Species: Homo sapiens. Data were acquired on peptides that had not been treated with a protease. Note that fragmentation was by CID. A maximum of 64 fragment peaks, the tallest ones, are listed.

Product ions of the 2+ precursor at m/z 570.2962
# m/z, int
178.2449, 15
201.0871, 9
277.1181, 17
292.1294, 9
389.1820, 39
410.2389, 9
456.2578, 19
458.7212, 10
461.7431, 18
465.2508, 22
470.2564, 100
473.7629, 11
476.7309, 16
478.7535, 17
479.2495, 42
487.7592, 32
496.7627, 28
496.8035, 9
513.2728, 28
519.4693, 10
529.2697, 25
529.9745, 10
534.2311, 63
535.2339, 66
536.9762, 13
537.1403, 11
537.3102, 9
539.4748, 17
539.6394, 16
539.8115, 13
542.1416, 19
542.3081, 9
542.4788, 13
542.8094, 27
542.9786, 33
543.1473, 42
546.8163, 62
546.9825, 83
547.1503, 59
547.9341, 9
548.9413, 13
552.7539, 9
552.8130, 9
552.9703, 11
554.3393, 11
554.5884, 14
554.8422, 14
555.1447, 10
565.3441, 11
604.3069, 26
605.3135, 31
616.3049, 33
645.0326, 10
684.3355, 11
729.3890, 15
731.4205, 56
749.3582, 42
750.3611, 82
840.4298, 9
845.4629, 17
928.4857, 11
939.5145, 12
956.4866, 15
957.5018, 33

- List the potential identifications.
  #1 AEVRFKNEF (confident)

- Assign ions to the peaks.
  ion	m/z
y5	684.34
y6	840.43
y7(2+)	470.26
b2	201.09
b4	456.26
b6	731.42
b7	845.46
b8(2+)	487.76
y2-H2O	277.12
y7-NH3(2+)	461.74
b8-H2O	956.49
b8-H2O(2+)	478.75